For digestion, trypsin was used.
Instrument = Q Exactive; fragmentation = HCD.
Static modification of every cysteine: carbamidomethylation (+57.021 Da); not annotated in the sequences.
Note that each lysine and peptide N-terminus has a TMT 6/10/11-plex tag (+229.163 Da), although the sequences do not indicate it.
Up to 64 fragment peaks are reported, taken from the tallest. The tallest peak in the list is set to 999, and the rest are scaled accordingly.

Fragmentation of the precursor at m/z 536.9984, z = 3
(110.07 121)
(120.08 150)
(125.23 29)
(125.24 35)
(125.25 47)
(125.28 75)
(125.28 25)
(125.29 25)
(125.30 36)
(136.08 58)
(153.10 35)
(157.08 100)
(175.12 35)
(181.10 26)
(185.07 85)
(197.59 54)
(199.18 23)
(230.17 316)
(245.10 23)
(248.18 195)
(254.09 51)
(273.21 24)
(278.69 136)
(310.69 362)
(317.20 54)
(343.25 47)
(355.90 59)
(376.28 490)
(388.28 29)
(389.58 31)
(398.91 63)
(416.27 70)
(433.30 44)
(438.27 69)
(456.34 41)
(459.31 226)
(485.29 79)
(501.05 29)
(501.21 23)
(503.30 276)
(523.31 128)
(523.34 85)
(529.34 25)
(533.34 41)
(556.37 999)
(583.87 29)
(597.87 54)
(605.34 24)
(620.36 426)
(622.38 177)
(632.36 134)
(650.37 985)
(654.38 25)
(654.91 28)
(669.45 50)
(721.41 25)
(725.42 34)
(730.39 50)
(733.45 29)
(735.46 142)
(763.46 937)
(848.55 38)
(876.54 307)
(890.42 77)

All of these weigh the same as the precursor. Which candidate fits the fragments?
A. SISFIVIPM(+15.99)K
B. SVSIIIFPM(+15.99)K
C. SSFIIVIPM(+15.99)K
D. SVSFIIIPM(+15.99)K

D, that is, SVSFIIIPM(+15.99)K.

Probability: 0.99
Fragment annotation: 376.28 (y1), 523.31 (y2), 620.36 (y3), 310.69 (y3^2+), 733.45 (y4), 317.20 (b1), 416.27 (b2), 503.30 (b3), 650.37 (b4), 763.46 (b5), 876.54 (b6), 459.31 (y2-CH4SO), 556.37 (y3-CH4SO), 278.69 (y3-CH4SO^2+), 669.45 (y4-CH4SO), 485.29 (b3-H2O), 632.36 (b4-H2O), 388.28 (a2), 622.38 (a4), 735.46 (a5), 848.55 (a6), 245.10 (int. PM(+15.99)), 120.08 (F immonium), 230.17 (intact tag)